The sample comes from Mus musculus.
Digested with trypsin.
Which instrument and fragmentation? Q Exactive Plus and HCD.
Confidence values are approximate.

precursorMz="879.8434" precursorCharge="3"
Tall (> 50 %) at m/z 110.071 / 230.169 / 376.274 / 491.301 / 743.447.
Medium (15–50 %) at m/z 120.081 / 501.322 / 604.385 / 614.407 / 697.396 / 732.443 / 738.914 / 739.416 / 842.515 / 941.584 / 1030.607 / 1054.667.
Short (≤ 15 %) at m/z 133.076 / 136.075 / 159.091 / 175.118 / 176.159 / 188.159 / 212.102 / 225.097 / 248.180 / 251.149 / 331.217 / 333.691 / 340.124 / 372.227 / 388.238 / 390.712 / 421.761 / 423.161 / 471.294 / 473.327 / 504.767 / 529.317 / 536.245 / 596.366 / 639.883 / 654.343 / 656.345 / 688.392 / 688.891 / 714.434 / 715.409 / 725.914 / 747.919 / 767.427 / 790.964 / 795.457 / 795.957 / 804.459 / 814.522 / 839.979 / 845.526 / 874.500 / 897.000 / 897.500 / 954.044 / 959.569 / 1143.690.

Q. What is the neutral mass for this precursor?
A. First m/z − 1.00728, then × 3: 2636.508 Da.

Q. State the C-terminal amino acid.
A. Residue: lysine (K).

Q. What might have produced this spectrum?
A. (+229.16)-TGLIEVVLHSDTIANIQLN(+0.98)K(+229.16)
Confidence: almost certain

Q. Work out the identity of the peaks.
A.
immonium H 110.071
int(HS) 225.097
whole tag 230.169
int(LH) 251.149
b1 331.217
int(HSD) 340.124
y1 376.274
b2 388.238
a3 473.327
y2 491.301
b3 501.322
b9++ 596.366
y3 604.385
b4 614.407
b10++ 639.883
b11-H2O++ 688.392
b11-H2O++ isotope 688.891
b11++ 697.396
y4-H2O 714.434
y4-NH3 715.409
y4 732.443
b12-H2O++ 738.914
b12-H2O++ isotope 739.416
b5 743.447
b12++ 747.919
b13-H2O++ 795.457
b13-H2O++ isotope 795.957
b13++ 804.459
a6 814.522
b14++ 839.979
b6 842.515
y5 845.526
b15++ 897.000
b15++ isotope 897.500
b7 941.584
y6 959.569
y7 1030.607
b8 1054.667
y8 1143.690

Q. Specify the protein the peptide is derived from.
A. Phosphatidylinositol 4,5-bisphosphate 3-kinase catalytic subunit delta isoform (Pik3cd, O35904), residues 821 to 840 (shared; other genes: 1).

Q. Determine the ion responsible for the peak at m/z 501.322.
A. Assignment for m/z 501.322: b3, i.e. the first 3 residues (TGL), charge 1+.

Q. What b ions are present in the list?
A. b1, b2, b3, b4, b5, b6, b7, b8, b9, b10, b11, b12, b13, b14 and b15.

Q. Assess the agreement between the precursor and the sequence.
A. Expected m/z 879.8458; deviation -2.7 ppm.